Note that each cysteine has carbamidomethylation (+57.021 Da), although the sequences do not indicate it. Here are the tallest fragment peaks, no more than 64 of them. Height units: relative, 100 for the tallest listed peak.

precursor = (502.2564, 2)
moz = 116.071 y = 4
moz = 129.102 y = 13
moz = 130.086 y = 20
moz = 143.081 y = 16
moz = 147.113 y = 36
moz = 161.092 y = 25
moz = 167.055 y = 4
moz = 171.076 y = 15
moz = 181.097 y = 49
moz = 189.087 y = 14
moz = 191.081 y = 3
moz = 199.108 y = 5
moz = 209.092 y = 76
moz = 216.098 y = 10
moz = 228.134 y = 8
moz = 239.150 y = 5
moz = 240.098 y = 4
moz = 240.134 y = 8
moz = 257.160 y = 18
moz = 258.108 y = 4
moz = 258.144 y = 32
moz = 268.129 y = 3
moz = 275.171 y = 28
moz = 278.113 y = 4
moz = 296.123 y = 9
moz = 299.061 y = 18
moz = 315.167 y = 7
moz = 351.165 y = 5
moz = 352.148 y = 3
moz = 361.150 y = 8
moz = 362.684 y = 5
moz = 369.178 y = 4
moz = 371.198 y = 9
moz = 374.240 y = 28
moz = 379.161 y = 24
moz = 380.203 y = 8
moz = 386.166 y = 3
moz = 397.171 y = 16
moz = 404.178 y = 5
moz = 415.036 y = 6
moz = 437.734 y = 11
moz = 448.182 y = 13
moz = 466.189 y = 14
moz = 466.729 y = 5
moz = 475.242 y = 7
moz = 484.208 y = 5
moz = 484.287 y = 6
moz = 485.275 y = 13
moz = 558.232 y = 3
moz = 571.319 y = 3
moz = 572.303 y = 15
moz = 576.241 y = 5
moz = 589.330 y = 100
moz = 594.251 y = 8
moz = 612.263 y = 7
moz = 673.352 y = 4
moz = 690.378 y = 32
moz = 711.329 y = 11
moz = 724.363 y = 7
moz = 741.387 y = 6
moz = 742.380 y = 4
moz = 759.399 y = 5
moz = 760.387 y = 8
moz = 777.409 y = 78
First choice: EPSTSQVQK - confident
PTMs: none
Share of listed intensity explained: 72%
Neutral mass: 1002.498 Da
Order not shown by the fragments: S5-Q6
Identified fragments:
147.11	y1
275.17	y2
374.24	y3
589.33	y5
690.38	y6
777.41	y7
437.73	y8^2
129.10	y1-18
130.09	y1-17
257.16	y2-18
258.14	y2-17
484.29	y4-18
485.28	y4-17
571.32	y5-18
572.30	y5-17
673.35	y6-17
759.40	y7-18
760.39	y7-17
380.20	y7-18^2
209.09	b2-18
296.12	b3-18
397.17	b4-18
484.21	b5-18
612.26	b6-18
711.33	b7-18
199.11	a2
161.09	internal ST-28
171.08	internal ST-18
189.09	internal ST
216.10	internal SQ
228.13	internal QV
315.17	internal SQV
404.18	internal STSQ

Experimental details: The sample was prepared from Homo sapiens. Digested with trypsin. Precursors were fragmented using HCD.